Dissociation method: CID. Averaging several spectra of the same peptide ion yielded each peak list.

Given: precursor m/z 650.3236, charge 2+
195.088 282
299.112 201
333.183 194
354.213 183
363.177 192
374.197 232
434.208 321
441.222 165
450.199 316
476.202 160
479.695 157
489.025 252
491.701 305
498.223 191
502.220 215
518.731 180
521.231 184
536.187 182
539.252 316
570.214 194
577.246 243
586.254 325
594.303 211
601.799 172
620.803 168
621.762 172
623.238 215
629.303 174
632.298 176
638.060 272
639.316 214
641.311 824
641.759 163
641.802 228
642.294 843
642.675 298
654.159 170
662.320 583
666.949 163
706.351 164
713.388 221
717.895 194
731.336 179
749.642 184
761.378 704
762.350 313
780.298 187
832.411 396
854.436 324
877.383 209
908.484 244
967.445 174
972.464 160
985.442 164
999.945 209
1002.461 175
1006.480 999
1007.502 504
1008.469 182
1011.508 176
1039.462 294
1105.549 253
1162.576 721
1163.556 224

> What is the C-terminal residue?
It is arginine (R).

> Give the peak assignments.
[(333.183, "y3+ +ASR"), (662.320, "y7+"), (761.378, "y8+ +V"), (832.411, "y9+ +A"), (1006.480, "y11+ +SS"), (1105.549, "y12+ +V"), (1162.576, "y13+ +G"), (195.088, "b2+ +HG"), (539.252, "b6+"), (967.445, "b11+"), (363.177, "b4-H2O+"), (450.199, "b5-H2O+"), (521.231, "b6-H2O+"), (641.311, "precursor-H2O++"), (641.802, "precursor-NH3++")]

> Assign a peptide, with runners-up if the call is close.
{"HGVSSAVGSANASR": 0.99}

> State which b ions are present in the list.
b2, b6 and b11.

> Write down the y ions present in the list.
y3, y7, y8, y9, y11, y12 and y13.

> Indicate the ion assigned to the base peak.
Identity of m/z 1006.480: y11+ - the last 11 residues (SSAVGSANASR), charge 1+.